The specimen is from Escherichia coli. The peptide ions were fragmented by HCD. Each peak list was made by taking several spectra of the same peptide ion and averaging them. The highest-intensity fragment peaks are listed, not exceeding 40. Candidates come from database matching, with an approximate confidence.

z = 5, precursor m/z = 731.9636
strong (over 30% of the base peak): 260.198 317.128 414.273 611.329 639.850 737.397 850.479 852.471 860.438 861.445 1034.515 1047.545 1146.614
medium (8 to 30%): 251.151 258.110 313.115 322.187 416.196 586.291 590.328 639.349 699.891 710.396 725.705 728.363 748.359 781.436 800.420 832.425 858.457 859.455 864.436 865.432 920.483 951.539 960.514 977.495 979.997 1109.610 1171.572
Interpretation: DSQEYVSKKHNLPHNSLNFVFHGGSGSTAQEIK
ID confidence: 0.60
Alternatives: none of these 0.40
Annotation: 1034.515 y11, 260.198 y2, 586.291 y12^2, 728.363 precursor-H2O^5, 832.425 b14^2, 977.495 y10, 1171.572 y12, 313.115 b3-H2O, 920.483 y9, 864.436 y24^3